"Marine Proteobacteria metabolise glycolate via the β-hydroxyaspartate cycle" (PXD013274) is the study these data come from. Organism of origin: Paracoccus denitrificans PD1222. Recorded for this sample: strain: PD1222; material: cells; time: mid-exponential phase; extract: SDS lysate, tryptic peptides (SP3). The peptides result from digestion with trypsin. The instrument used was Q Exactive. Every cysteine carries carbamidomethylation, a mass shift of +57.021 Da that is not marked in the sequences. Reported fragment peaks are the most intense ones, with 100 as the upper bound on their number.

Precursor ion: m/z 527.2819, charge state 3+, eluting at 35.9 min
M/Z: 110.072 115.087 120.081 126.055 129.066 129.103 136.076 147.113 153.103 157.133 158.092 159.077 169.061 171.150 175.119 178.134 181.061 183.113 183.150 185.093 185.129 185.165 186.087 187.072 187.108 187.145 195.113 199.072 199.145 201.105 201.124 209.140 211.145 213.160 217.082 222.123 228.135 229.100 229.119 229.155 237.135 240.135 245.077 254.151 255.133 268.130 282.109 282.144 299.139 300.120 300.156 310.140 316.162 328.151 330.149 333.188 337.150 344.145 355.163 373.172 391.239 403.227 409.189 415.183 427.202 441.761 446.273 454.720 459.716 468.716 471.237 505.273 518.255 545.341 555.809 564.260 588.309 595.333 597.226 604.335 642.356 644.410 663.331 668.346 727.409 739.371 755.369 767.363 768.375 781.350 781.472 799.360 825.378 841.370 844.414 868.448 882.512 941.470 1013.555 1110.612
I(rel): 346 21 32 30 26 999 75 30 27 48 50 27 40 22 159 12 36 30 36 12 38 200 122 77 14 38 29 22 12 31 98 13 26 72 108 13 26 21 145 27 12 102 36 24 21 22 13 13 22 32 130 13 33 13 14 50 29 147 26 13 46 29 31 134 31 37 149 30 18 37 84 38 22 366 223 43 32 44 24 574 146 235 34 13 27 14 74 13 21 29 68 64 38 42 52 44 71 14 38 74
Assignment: DEKPPMTHVVLTGR (confidence 99%)
Mods: none | Formula: C68H114N20O21S | Monoisotopic mass: 1578.8188 Da | Precursor mass error: +3.2 ppm | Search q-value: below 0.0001 | From protein: Corrinoid adenosyltransferase (Pden_2529, A1B522) | Species: Paracoccus denitrificans
Peak assignments:
imm(H): 110.072
y1-NH3: 158.092
int. TG: 159.077
int. VV-CO: 171.150
y1: 175.119
int. VL-CO: 185.165
int. PP: 195.113
int. VV: 199.145
int. PM-CO: 201.105
int. HV-CO: 209.140
int. VL: 213.160
a2: 217.082
int. PM: 229.100
int. HV: 237.135
b2: 245.077
y3-NH3: 316.162
int. PMT: 330.149
y3: 333.188
b3-H2O: 355.163
b3: 373.172
y7²⁺: 391.239
y11³⁺: 403.227
int. PPMT: 427.202
y8²⁺: 441.761
y4: 446.273
b8-H2O²⁺: 459.716
b8²⁺: 468.716
b9²⁺: 518.255
y5: 545.341
y10²⁺: 555.809
int. PPMTH: 564.260
y11-H2O²⁺: 595.333
y11²⁺: 604.335
y6: 644.410
int. PPMTHV: 663.331
b7-H2O: 781.350
y7: 781.472
b7: 799.360
y8: 882.512
y9: 1013.555
y10: 1110.612